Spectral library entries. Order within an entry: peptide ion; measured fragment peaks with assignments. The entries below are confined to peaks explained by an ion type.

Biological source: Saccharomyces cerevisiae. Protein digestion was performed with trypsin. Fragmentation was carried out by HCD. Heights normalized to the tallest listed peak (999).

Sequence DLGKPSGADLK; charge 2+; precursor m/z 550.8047
129.103 999 y1-H2O
130.087 161 y1-NH3
147.113 308 y1
201.124 381 a2
229.121 91 b2
260.199 273 y2
375.226 33 y3
428.180 213 internal-PSGAD
436.751 36 y9(2+)
503.290 49 y5
541.270 69 internal-PSGADL
590.323 70 y6
669.359 83 y7-H2O
687.370 879 y7
726.387 66 b8
841.412 128 b9
872.481 158 y9
Confidence: 99%

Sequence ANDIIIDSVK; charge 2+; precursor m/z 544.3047
129.103 376 y1-H2O
130.087 113 y1-NH3
147.114 249 y1
158.093 98 a2
169.062 204 b2-NH3
186.088 478 b2
199.181 92 internal-II-CO
201.124 348 internal-DI-CO
227.177 145 internal-II
229.119 156 internal-DI
230.078 108 internal-ND
246.183 66 y2
283.106 107 b3-H2O
284.090 125 b3-NH3
301.116 693 b3
333.214 209 y3
342.204 134 internal-DII
448.243 259 y4
561.328 500 y5
674.413 999 y6
787.499 243 y7
902.524 368 y8
Confidence: 99%

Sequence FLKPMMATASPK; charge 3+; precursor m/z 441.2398
104.053 260 immonium M
120.081 999 immonium F
129.103 696 y1-H2O
130.087 217 y1-NH3
147.113 327 y1
226.156 146 y2-H2O
233.166 187 a2
244.166 390 y2
261.159 75 b2
331.201 105 y3
384.228 83 y4-H2O
503.285 153 y5
574.324 291 y6
617.347 81 b5
705.364 104 y7
933.455 81 y9
Confidence: 99%

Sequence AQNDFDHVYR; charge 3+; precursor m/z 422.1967
101.071 210 immonium Q
110.072 794 immonium H
120.081 999 immonium F
136.077 172 immonium Y
158.093 192 y1-NH3
175.120 788 y1
183.077 255 b2-NH3
230.078 231 internal-ND
287.659 695 y4(2+)
338.186 410 y2
345.175 223 y5(2+)
418.710 272 y6(2+)
437.253 502 y3
467.224 160 y7-H2O(2+)
476.223 268 y7(2+)
533.249 234 y8(2+)
574.315 530 y4
588.763 399 y9-NH3(2+)
689.348 411 y5
836.408 255 y6
Confidence: 99%

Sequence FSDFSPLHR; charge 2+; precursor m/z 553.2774
110.072 79 immonium H
120.081 999 immonium F
158.094 28 y1-NH3
175.119 137 y1
203.068 20 internal-SD
207.114 202 a2
217.099 40 b2-H2O
235.108 143 b2
261.663 49 y4(2+)
295.152 29 y2-NH3
305.178 19 y5(2+)
312.180 37 y2
332.126 87 b3-H2O
350.136 105 b3
479.743 19 y8(2+)
505.293 27 y4-NH3
522.317 302 y4
609.350 273 y5
756.419 223 y6
854.422 19 y7-NH3
871.444 235 y7
940.472 34 y8-H2O
958.478 200 y8
Confidence: 99%